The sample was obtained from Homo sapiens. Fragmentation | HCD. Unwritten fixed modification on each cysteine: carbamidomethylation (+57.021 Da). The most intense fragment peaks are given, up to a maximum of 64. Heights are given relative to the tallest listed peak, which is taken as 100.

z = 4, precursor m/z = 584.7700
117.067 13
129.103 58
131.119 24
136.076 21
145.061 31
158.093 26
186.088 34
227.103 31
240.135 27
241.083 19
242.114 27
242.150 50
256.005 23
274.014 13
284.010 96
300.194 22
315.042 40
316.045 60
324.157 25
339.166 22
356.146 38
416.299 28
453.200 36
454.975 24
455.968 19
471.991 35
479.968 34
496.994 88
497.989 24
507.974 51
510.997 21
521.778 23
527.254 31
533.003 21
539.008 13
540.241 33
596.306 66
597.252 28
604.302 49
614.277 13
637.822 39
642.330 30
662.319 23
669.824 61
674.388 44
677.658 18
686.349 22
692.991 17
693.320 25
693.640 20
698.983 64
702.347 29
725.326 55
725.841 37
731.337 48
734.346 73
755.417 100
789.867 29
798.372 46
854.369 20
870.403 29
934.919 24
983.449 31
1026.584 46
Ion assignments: y3 +IRK = 416.299, y5 +EE = 674.388, y9(2+) = 604.302, y10(2+) +M = 669.824, y11(2+) +E = 734.346, y12(2+) +Q = 798.372, y14(2+) +SG = 870.403, y15(2+) +E = 934.919, y17(3+) +PE = 698.983, y18(3+) +P = 731.337, b2 +SG = 145.061, b3 +P = 242.114, b4 +P = 339.166, b6 +EE = 597.252, y1-H2O = 129.103, y8-H2O(2+) = 521.778, y10-CH4SO(2+) = 637.822, y11-CH4SO(2+) = 702.347, y12-NH3(2+) = 789.867, a2 = 117.067, internal PPE = 324.157, internal PEE = 356.146, internal PPEE = 453.200
Top hit: SGPPEESGQEMM[+15.9949]EEKEEIRK
Reliability: 50%
Lower-ranked matches: SGPPEESGQEM[+15.9949]MEEKEEIRK [40%]
The fragments leave the site open.
From protein: Eukaryotic peptide chain release factor GTP-binding subunit ERF3B (GSPT2, Q8IYD1) | Precursor neutral mass: 2335.051 Da